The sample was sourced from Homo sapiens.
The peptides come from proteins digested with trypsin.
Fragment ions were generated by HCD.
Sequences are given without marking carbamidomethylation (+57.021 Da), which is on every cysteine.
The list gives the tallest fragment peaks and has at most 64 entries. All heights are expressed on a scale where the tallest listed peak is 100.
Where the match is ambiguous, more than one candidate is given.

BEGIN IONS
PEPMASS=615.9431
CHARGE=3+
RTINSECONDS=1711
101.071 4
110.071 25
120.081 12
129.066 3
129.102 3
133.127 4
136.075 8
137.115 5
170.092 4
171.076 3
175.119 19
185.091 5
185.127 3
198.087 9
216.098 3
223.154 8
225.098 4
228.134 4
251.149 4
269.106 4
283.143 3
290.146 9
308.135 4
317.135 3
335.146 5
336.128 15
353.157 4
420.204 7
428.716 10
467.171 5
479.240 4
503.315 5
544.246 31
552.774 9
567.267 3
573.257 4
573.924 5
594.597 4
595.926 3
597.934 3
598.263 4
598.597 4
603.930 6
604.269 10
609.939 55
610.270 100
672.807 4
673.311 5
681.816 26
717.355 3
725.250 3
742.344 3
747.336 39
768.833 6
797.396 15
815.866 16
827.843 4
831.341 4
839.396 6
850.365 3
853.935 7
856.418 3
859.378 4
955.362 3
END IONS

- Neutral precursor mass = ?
  The neutral mass is 1844.807 Da, from (m/z − 1.00728) × 3.

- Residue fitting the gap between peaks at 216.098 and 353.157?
  Gap of 137.059 observed, consistent with residue mass 137.059 for histidine (H).

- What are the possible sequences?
  1. QSHMEEFTPPSREDR [near certain, 99%]

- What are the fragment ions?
  610.270 (prec-NH3 3+); 609.939 (prec-H2O 3+); 747.336 (y12 2+); 544.246 (y13 3+); 681.816 (y11 2+); 110.071 (imm. H); 175.119 (y1); 815.866 (y13 2+); 336.128 (b3-NH3); 120.081 (imm. F); 428.716 (y7 2+); 198.087 (b2-H2O); 552.774 (y9 2+); 290.146 (y2); 420.204 (y7-NH3 2+); 839.396 (y7-NH3); 673.311 (y11-H2O 2+ isotope); 467.171 (b4-NH3); 185.091 (internal PS); 335.146 (b3-H2O); 573.257 (y14 3+); 269.106 (internal HM); 225.098 (internal SH); 353.157 (b3); 859.378 (y14 2+); 101.071 (a1); 479.240 (y8 2+); 827.843 (b14-NH3 2+); 672.807 (y11-H2O 2+); 216.098 (b2); 742.344 (y6-NH3); 725.250 (b6-NH3); 856.418 (y7)